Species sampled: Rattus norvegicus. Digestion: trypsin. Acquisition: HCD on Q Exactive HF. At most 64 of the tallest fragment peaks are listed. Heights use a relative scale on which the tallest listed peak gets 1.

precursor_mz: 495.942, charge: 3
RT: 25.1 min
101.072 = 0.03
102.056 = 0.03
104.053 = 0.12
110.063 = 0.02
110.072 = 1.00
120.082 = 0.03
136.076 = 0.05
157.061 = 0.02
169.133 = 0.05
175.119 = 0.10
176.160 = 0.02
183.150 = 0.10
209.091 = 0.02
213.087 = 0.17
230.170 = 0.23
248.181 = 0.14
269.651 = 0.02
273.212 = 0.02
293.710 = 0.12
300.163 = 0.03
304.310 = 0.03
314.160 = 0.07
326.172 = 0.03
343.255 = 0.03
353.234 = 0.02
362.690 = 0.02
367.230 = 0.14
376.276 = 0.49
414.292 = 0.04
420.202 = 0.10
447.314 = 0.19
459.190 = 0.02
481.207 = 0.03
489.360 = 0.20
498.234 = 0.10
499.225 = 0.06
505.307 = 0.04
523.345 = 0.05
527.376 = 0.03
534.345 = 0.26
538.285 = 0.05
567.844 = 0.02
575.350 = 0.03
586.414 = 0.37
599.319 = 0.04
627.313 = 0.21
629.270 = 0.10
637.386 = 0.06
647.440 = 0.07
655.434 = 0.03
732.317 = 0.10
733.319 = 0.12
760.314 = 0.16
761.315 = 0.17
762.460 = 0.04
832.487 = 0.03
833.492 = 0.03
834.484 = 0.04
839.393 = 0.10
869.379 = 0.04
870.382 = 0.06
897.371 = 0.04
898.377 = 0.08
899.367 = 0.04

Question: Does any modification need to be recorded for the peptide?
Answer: Affirmative: a TMT 6/10/11-plex tag on the N-terminus and a TMT 6/10/11-plex tag on K9.

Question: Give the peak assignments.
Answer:
  102.056 immonium E
  104.053 immonium M
  110.072 immonium H
  213.087 int PD
  230.170 whole tag
  314.160 b3 2+
  326.172 int PDL
  362.690 b4 2+
  367.230 b1
  376.276 y1
  420.202 b5 2+
  447.314 y2
  534.345 y3
  599.319 a3
  627.313 b3
  762.460 y5
  839.393 b5

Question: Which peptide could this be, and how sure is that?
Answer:
#1 (tmt)-HMEPDLSAK(tmt) [secure]

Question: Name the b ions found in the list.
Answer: b1, b3, b4 and b5.

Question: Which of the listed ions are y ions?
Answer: y1, y2, y3 and y5.

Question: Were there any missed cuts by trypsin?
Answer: Zero missed sites.

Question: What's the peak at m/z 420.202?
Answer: Peak m/z 420.202 -> b5 2+: the first 5 residues (HMEPD), charge 2+.